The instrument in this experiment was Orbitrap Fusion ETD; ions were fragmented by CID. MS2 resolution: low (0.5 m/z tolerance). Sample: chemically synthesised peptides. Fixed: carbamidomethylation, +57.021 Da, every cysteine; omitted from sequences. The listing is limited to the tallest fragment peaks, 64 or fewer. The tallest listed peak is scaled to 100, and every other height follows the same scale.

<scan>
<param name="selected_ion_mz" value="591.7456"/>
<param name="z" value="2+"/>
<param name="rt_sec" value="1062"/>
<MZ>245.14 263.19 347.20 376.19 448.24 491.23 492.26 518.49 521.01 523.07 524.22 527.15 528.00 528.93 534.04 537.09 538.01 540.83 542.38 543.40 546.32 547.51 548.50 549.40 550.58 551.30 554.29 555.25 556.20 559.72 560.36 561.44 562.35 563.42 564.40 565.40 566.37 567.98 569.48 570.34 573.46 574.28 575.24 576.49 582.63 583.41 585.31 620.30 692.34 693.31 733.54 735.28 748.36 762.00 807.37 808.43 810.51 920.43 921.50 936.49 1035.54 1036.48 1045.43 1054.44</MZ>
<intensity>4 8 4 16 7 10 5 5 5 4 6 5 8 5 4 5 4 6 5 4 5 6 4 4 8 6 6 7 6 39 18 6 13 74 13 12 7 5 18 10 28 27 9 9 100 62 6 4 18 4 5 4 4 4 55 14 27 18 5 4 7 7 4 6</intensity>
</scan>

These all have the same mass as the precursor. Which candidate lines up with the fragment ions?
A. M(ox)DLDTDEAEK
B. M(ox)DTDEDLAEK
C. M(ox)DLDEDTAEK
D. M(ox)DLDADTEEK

C
Matches among the b and y ions: 10 for A, 7 for B, 14 for C and 10 for D.

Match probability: 99%
Fragment ions:
245.14 → b2-18
263.19 → b2
347.20 → y3
376.19 → b3
448.24 → y4
491.23 → b4
546.32 → y5-17
563.42 → y5
564.40 → y5+i
582.63 → prec-18^2
620.30 → b5
692.34 → y6
693.31 → y6+i
735.28 → b6
807.37 → y7
808.43 → y7+i
920.43 → y8
921.50 → y8+i
1035.54 → y9